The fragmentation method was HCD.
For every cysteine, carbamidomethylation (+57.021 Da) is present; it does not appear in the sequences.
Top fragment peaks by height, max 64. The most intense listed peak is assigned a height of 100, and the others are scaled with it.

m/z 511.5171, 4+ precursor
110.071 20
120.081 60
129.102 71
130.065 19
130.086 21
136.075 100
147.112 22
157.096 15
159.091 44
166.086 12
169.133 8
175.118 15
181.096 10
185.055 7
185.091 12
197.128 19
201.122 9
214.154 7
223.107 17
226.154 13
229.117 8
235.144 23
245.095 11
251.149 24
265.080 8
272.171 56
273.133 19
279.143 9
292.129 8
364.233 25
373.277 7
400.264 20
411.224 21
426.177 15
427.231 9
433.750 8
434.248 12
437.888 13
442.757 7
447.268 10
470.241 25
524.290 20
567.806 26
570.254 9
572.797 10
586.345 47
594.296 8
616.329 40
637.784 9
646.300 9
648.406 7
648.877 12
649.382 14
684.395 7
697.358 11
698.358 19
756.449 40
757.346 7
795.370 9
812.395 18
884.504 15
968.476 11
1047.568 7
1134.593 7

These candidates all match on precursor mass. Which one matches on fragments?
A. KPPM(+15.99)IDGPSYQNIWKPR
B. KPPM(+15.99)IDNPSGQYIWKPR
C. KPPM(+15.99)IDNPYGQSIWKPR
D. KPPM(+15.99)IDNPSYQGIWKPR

Answer: D, KPPM(+15.99)IDNPSYQGIWKPR.

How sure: 0.99
Assigned peaks: 136.075 imm Y, 157.096 PS-CO internal, 159.091 imm W, 175.118 y1, 185.091 PS internal, 201.122 ID-CO internal, 226.154 b2, 229.117 ID internal, 245.095 PM(+15.99) internal, 272.171 y2, 292.129 YQ internal, 400.264 y3, 411.224 y10^3, 434.248 y7-NH3^2, 442.757 y7^2, 470.241 b4, 524.290 y8^2, 567.806 y9^2, 570.254 PPM(+15.99)ID internal, 586.345 y4, 616.329 y10^2, 698.358 b6, 756.449 y6, 795.370 b7-NH3, 812.395 b7, 884.504 y7, 1047.568 y8, 1134.593 y9